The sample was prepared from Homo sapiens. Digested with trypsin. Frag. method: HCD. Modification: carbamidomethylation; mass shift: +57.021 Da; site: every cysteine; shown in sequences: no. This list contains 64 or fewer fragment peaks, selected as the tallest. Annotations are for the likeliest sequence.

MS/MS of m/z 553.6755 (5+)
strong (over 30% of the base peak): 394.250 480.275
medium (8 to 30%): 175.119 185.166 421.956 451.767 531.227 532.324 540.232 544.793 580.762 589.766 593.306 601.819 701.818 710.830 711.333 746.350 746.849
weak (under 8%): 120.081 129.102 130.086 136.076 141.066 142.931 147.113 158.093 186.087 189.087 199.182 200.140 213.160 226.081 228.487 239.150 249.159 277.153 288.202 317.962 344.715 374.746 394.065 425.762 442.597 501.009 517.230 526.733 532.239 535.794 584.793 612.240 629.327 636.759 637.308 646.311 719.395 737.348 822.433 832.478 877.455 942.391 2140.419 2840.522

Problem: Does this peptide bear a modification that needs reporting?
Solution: Negative.

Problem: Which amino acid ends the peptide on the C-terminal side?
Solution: The residue is arginine (R).

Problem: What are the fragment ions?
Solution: immonium F (120.081); immonium Y (136.076); y1-NH3 (158.093); y1 (175.119); internal-VL-CO (185.166); internal-AN (186.087); internal-VL (213.160); y2 (288.202); y5^2 (344.715); y6^2 (394.250); y7^2 (451.767); y8^2 (480.275); b8-H2O^2 (531.227); y4 (532.324); y9-H2O^2 (535.794); b8^2 (540.232); y9^2 (544.793); b9-H2O^2 (580.762); b9^2 (589.766); y10-NH3^2 (593.306); y10^2 (601.819); b10-H2O^2 (637.308); b10^2 (646.311); b11-H2O^2 (701.818); b11^2 (710.830); b11^2 isotope (711.333); b12-H2O^2 (737.348); b12^2 (746.350); b12^2 isotope (746.849); b7 (942.391)

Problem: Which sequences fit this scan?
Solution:
  EQRSDYYHVLEAANEGDVRPFIR: high, 99%

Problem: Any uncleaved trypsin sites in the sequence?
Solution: The peptide has 1, after R3.

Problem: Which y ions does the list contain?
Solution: y1, y2, y4, y5, y6, y7, y8, y9 and y10.

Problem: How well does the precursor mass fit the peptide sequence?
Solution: Taking 553.6746 as the calculated m/z, the error equals +1.7 ppm.

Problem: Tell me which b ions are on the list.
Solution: b7, b8, b9, b10, b11 and b12.